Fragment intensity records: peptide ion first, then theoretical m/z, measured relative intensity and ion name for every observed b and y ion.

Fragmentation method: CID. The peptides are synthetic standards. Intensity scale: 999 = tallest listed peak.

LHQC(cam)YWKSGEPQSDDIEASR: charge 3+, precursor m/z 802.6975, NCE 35
559.260 (999) <y10²⁺>
1117.512 (618) <y10>
1014.442 (485) <y17²⁺>
1289.573 (330) <b10>
892.401 (292) <y8>
645.290 (272) <b10²⁺>
759.855 (221) <y14²⁺>
251.150 (219) <b2>
888.382 (215) <b6>
575.315 (192) <y5>
690.342 (158) <y6>
852.895 (125) <y15²⁺>
934.427 (122) <y16²⁺>
916.389 (111) <b15²⁺>
379.209 (110) <b3>
757.846 (105) <b12²⁺>
702.303 (103) <b5>
462.231 (76) <y4>
1390.608 (75) <y13>
1016.477 (57) <b7>
1303.576 (55) <y12>
1020.459 (54) <y9>
1037.452 (50) <b17²⁺>
858.875 (50) <b14²⁺>
333.188 (48) <y3>
972.931 (44) <b16²⁺>
539.240 (38) <b4>
695.808 (37) <y13²⁺>
1072.971 (28) <b18²⁺>
693.817 (24) <b11²⁺>
552.258 (22) <b8²⁺>
1116.487 (18) <b19²⁺>
1160.531 (14) <b9>
1246.555 (14) <y11>
508.742 (13) <b7²⁺>
262.151 (13) <y2>
580.769 (11) <b9²⁺>
403.188 (11) <y7²⁺>
1103.509 (10) <b8>
1518.703 (10) <y14>
623.781 (8) <y11²⁺>
652.292 (5) <y12²⁺>
805.369 (4) <y7>
270.123 (2) <b4²⁺>
288.161 (1) <y5²⁺>
1704.782 (1) <y15>
1514.685 (1) <b12>
1386.626 (1) <b11>

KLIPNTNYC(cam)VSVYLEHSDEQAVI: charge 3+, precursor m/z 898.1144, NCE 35
1231.586 (999) <b21²⁺>
1196.068 (219) <b20²⁺>
833.437 (103) <b14²⁺>
1067.517 (71) <b18²⁺>
1132.039 (66) <b19²⁺>
1281.121 (61) <b22²⁺>
1282.620 (61) <y22²⁺>
695.363 (45) <b12²⁺>
776.895 (37) <b13²⁺>
781.457 (26) <b7>
966.488 (23) <b16²⁺>
1104.551 (22) <b9>
1203.619 (19) <b10>
652.312 (16) <y11²⁺>
745.362 (14) <y13²⁺>
1027.469 (13) <y9>
602.313 (13) <b10²⁺>
956.443 (12) <y16²⁺>
355.270 (11) <b3>
1226.078 (10) <y21²⁺>
430.266 (9) <y4>
1303.616 (9) <y11>
302.207 (9) <y3>
559.309 (9) <y5>
1013.465 (7) <y17²⁺>
552.779 (7) <b9²⁺>
514.238 (7) <y9²⁺>
566.366 (6) <b5>
1389.719 (6) <b12>
1402.685 (6) <y12>
1169.536 (6) <y20²⁺>
1140.553 (5) <y10>
944.520 (5) <b8>
1552.783 (4) <b13>
674.336 (3) <y6>
667.414 (3) <b6>
1290.651 (2) <b11>
391.232 (1) <b7²⁺>
1588.785 (1) <y14>

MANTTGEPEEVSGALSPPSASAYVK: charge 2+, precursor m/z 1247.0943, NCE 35
919.488 (999) <y9>
1006.520 (395) <y10>
1574.700 (377) <b16>
1788.901 (282) <y18>
1334.695 (200) <y14>
1487.668 (152) <b15>
1119.604 (114) <y11>
1159.494 (72) <b11>
1433.763 (66) <y15>
1374.584 (51) <b14>
1974.965 (33) <y20>
1190.642 (31) <y12>
567.314 (28) <y5>
705.287 (27) <b7>
822.436 (26) <y8>
1562.806 (23) <y16>
1060.425 (22) <b10>
1089.034 (17) <y22²⁺>
1926.875 (15) <b20>
725.383 (15) <y7>
894.954 (13) <y18²⁺>
638.351 (12) <y6>
1917.944 (12) <y19>
1303.547 (11) <b13>
931.383 (11) <b9>
409.245 (7) <y3>
1671.753 (7) <b17>
480.282 (7) <y4>
1691.849 (5) <y17>
1855.838 (5) <b19>
987.986 (4) <y20²⁺>
959.476 (4) <y19²⁺>
1768.806 (3) <b18>
519.223 (2) <b5>
1247.663 (2) <y13>
1181.574 (2) <y24²⁺>
576.245 (2) <b6>
802.340 (2) <b8>
418.175 (1) <b4>
667.851 (1) <y14²⁺>
846.428 (1) <y17²⁺>
624.335 (1) <y13²⁺>
717.385 (1) <y15²⁺>

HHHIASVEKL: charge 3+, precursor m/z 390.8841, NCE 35
298.656 (999) <b5²⁺>
412.184 (816) <b3>
575.340 (748) <y5>
646.377 (748) <y6>
263.138 (745) <b4²⁺>
456.228 (515) <b8²⁺>
520.275 (368) <b9²⁺>
517.293 (318) <y9²⁺>
275.125 (265) <b2>
342.172 (152) <b6²⁺>
448.764 (122) <y8²⁺>
206.596 (113) <b3²⁺>
260.197 (105) <y2>
488.308 (100) <y4>
525.268 (80) <b4>
380.234 (78) <y7²⁺>
132.102 (68) <y1>
911.448 (65) <b8>
596.305 (44) <b5>
782.406 (33) <b7>
323.692 (33) <y6²⁺>
759.461 (29) <y7>
683.337 (14) <b6>
244.658 (10) <y4²⁺>
288.174 (10) <y5²⁺>
138.066 (8) <b2²⁺>
195.123 (5) <y3²⁺>
896.520 (1) <y8>

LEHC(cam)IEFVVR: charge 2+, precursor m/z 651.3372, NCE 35
530.274 (999) <y8²⁺>
922.482 (245) <y7>
762.451 (120) <y6>
520.324 (91) <y4>
380.193 (57) <b3>
1059.540 (50) <y8>
540.224 (42) <b4>
594.795 (37) <y9²⁺>
782.350 (33) <b6>
1127.555 (27) <b9>
1028.487 (25) <b8>
373.256 (18) <y3>
929.419 (15) <b7>
274.187 (14) <y2>
243.134 (7) <b2>
461.744 (6) <y7²⁺>
564.281 (3) <b9²⁺>
1188.583 (2) <y9>
465.213 (1) <b7²⁺>
653.308 (1) <b5>
327.157 (1) <b5²⁺>